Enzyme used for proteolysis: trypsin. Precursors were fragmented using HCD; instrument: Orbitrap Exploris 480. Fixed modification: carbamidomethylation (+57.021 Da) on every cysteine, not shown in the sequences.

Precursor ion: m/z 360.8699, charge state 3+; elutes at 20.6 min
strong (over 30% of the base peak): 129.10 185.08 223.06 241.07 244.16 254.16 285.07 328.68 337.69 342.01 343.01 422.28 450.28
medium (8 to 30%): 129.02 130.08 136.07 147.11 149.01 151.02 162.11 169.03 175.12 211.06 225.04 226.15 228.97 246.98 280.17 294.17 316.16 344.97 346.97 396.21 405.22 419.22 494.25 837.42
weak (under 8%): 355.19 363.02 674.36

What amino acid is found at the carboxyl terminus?
Lysine (K)

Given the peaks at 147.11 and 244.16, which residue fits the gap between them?
Subtraction gives 97.05, which matches the residue mass of proline (P) (97.05).

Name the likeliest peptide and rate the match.
RPPVHSYPK [very high]

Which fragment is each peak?
129.10 is y1-H2O, 130.08 is y1-NH3, 136.07 is immonium Y, 147.11 is y1, 226.15 is y2-H2O, 244.16 is y2, 254.16 is b2, 294.17 is b5^2, 316.16 is y5^2, 328.68 is b6-H2O^2, 337.69 is b6^2, 355.19 is p-NH3^3, 405.22 is y7-H2O^2, 419.22 is b7^2, 422.28 is a4, 450.28 is b4, 494.25 is y4, 674.36 is b6, 837.42 is b7

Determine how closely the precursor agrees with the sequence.
Theory gives m/z 360.8698; the error is then +0.2 ppm.

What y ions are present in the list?
y1, y2, y4 and y5.